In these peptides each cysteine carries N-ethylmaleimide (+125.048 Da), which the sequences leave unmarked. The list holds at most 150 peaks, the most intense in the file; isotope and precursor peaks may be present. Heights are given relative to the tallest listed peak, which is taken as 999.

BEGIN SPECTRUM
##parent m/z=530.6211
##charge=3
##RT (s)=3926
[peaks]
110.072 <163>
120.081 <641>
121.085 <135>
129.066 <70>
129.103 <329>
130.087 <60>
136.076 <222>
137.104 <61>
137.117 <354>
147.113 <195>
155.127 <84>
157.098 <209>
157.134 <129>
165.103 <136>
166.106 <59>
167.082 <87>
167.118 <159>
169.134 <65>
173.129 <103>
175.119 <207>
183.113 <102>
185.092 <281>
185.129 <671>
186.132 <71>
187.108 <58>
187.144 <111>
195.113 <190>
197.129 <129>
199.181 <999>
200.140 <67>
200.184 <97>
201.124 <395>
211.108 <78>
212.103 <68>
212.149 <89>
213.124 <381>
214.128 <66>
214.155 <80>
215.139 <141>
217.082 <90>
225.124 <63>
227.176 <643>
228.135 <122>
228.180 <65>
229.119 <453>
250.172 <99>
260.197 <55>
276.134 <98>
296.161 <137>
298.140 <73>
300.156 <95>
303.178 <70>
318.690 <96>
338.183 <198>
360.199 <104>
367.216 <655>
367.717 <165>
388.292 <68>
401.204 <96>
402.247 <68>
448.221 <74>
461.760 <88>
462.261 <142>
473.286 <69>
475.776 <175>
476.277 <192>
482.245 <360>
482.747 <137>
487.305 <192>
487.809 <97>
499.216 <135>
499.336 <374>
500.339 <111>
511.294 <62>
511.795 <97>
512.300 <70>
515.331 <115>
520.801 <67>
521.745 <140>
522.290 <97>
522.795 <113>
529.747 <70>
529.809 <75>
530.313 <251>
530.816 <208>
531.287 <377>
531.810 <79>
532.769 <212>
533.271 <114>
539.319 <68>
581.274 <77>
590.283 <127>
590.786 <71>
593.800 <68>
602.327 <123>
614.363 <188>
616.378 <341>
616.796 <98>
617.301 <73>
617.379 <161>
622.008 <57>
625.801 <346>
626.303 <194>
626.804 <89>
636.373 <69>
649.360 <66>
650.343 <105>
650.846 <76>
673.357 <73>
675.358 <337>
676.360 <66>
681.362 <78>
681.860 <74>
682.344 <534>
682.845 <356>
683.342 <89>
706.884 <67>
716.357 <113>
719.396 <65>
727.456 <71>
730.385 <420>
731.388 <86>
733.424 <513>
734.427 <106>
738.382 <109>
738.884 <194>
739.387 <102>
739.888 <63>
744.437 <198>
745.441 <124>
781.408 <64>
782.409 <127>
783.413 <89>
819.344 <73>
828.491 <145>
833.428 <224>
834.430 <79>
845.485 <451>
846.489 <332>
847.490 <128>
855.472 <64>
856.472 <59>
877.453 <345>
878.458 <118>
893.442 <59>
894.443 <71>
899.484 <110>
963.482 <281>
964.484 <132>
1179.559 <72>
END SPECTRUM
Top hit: ILIAN[+0.9840]TPM[+15.9949]DTDKIK
Confidence: 99%
Could also be: none close
Theoretical neutral mass: 1588.8382 Da | Mass error: +2.0 ppm | Bonds covered: 10 of 13 | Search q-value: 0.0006 | Protein match: T-complex protein 1 subunit beta (CCT2, Q9W392) | Location: 237-250 | Species: Drosophila melanogaster | Observed mass: 1588.841 Da
Identified fragments: 199.181 a2+, 227.176 b2+, 682.344 y12++, 482.245 y8++, 682.845 y12++ isotope, 625.801 y11++, 129.103 y1-H2O+, 963.482 y8+, 532.769 y9++, 147.113 y1+, 738.884 y13++, 626.303 y11++ isotope, 482.747 y8++ isotope, 964.484 y8+ isotope, 590.283 y10++, 533.271 y9++ isotope, 899.484 y8-CH4SO+, 650.343 y12-CH4SO++, 360.199 y6++, 739.387 y13++ isotope, 616.796 y11-H2O++, 200.184 a2+ isotope, 401.204 int IAN[+0.9840]T, 300.156 int IAN[+0.9840], 683.342 y12++ 2nd isotope, 626.804 y11++ 2nd isotope, 581.274 y10-H2O++, 650.846 y12-CH4SO++ isotope, 617.301 y11-H2O++ isotope, 1179.559 y10+, 590.786 y10++ isotope, 593.800 y11-CH4SO++, 388.292 y3+, 706.884 y13-CH4SO++, 719.396 y6+, 228.180 b2+ isotope, 739.888 y13++ 2nd isotope, 130.087 y1-NH3+, 260.197 y2+

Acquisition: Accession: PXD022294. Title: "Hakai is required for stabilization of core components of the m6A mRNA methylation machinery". Sample: Drosophila melanogaster. Sample details: strain: S2R+; material: cells; silac mix: Hakai knockdown (heavy) vs lacZ control knockdown (light), forward. Proteins were digested with trypsin. MS2 spectra: HCD, acquired on Q Exactive Plus.